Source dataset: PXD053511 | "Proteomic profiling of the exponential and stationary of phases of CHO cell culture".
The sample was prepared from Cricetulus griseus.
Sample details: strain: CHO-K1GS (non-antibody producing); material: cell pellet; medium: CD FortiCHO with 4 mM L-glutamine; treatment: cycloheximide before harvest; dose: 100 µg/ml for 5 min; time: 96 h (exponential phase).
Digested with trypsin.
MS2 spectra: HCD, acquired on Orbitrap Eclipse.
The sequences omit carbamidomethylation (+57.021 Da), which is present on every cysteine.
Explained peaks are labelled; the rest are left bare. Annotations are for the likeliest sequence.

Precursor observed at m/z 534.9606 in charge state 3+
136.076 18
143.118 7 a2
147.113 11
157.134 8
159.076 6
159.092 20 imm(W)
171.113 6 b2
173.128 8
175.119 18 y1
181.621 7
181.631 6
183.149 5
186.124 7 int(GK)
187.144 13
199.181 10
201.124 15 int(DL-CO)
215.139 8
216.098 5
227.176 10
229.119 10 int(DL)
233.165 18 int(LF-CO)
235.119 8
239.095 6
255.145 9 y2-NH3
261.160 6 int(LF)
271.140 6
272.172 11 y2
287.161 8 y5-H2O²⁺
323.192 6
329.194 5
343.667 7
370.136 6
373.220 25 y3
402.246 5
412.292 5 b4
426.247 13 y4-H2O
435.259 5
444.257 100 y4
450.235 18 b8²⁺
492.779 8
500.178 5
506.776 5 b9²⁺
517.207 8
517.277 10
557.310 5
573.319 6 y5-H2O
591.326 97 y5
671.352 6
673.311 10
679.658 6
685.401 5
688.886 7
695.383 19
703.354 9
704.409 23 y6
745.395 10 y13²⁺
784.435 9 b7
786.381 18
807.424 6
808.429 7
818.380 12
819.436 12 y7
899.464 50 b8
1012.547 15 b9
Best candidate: IGKLEGWDLFATPR
Estimated confidence: confident, 99%
Modifications: none; Calculated mass: 1601.8566 Da; Precursor mass error: +2.1 ppm; Explained intensity: 63%; Cleavages seen: 10 of 13; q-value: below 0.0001; Order taken from the database: K3-L4, E5-W7